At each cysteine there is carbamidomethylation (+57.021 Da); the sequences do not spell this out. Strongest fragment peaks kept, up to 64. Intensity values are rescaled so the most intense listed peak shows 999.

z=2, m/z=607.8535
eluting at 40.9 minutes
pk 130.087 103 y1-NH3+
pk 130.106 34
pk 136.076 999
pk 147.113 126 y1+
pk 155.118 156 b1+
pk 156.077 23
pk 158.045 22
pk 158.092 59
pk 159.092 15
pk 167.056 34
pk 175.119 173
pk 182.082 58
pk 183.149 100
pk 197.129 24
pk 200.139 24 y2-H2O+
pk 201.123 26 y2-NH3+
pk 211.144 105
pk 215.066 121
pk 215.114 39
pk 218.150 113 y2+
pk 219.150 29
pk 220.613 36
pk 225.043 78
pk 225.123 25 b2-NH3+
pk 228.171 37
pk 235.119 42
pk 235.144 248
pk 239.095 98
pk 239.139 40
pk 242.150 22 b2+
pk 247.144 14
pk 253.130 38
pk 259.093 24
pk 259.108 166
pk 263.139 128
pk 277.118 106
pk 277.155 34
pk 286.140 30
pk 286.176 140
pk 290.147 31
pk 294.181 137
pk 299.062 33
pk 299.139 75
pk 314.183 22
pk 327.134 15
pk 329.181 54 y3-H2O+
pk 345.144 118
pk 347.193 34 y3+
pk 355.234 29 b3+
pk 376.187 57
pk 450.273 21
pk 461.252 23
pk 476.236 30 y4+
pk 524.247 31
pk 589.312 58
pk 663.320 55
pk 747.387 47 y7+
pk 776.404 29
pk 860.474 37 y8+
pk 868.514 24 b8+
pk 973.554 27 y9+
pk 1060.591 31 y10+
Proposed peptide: (+26.02)-KSLLGTLEEAK
Confidence: 90%
Calculated monoisotopic mass: 1213.6918 Da | Backbone bonds with an ion: 8 of 10 | Protein: Clusterin (CLU, Q29482) | Position in protein: 67-77 | Species: Equus caballus | Measured neutral mass: 1213.692 Da | Order taken from the database: G5-L7

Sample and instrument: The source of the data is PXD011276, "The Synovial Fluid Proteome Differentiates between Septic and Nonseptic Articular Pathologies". Organism(s): Equus caballus. The sample: material: synovial fluid; health: osteochondrosis; extract: ProteoMiner low-abundance protein enrichment, on-bead tryptic digest. Digestion: trypsin. Instrument = Q Exactive.